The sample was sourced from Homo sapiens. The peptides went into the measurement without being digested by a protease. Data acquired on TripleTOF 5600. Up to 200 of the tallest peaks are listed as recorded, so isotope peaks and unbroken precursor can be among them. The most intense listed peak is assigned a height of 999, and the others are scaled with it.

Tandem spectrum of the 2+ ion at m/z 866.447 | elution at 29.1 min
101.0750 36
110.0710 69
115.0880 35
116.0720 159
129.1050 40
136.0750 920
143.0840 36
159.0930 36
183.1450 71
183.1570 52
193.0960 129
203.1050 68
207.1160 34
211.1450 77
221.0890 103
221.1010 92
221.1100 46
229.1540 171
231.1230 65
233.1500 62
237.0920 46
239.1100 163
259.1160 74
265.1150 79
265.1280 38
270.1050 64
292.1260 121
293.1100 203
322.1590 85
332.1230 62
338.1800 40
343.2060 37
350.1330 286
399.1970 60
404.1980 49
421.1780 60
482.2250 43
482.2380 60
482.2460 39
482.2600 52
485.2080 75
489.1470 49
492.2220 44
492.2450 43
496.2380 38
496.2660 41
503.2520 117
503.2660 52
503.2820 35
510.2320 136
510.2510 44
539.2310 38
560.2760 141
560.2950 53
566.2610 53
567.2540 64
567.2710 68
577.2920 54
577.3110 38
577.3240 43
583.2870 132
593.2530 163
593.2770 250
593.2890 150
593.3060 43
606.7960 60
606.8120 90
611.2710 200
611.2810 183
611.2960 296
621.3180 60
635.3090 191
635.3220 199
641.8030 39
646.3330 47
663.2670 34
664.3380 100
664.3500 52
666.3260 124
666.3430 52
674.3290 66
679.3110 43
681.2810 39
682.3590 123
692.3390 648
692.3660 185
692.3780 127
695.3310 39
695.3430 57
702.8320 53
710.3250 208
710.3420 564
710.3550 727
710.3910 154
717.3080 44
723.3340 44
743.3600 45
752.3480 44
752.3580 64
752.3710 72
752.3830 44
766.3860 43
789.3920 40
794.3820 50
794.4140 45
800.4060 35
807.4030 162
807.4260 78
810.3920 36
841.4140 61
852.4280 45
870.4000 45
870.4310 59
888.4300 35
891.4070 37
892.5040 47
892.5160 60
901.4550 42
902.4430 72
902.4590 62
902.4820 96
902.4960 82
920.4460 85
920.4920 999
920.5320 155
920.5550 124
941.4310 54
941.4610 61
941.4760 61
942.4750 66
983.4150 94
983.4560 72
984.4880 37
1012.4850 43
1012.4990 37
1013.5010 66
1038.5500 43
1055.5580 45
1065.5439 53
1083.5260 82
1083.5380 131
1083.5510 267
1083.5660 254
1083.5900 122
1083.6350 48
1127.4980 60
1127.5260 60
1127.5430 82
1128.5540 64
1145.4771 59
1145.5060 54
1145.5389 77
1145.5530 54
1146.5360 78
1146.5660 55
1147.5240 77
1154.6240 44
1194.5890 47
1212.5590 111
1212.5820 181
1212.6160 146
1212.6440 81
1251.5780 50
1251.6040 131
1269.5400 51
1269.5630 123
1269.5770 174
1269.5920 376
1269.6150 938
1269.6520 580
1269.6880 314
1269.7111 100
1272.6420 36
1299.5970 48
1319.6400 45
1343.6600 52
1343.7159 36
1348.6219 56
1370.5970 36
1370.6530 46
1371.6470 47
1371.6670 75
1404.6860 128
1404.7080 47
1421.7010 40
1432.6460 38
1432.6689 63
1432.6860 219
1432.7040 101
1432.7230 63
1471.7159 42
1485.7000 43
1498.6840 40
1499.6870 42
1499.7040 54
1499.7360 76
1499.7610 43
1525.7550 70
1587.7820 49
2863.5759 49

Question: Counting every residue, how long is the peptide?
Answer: Residue count: 16.

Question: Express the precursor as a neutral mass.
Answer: Take the m/z, subtract 1.00728, multiply what remains by 2, and you get 1730.879 Da.

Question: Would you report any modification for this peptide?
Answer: No, there is none to report.

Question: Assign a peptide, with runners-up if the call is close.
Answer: DGVTHTVPIYEGYALP [99%]

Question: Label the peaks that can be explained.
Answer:
- y1, 116.0720
- y2, 229.1540
- b5, 510.2320
- b6, 611.2810
- b7, 710.3420
- b8, 807.4030
- b8²⁺, 404.1980
- b9, 920.4920
- b10, 1083.5510
- b11, 1212.5820
- b11²⁺, 606.7960
- b12, 1269.6150
- b12²⁺, 635.3090
- b13, 1432.6689
- b14²⁺, 752.3580
- y2-H2O, 211.1450
- y7-H2O, 794.3820
- b5-H2O, 492.2220
- b6-H2O, 593.2770
- b7-H2O, 692.3390
- b8-H2O, 789.3920
- b9-H2O, 902.4820
- b10-H2O, 1065.5439
- b11-H2O, 1194.5890
- b12-H2O, 1251.6040
- b14-H2O, 1485.7000
- b14-H2O²⁺, 743.3600
- a5, 482.2380
- a6, 583.2870
- a7, 682.3590
- a10, 1055.5580
- a13, 1404.6860
- int GYA, 292.1260
- int YEG-H2O, 332.1230
- int VTH, 338.1800
- int YEG, 350.1330
- int EGYA, 421.1780
- int PIYE, 503.2520
- int PIYEG, 560.2760
- int PIYEGY, 723.3340
- imm. H, 110.0710
- imm. Y, 136.0750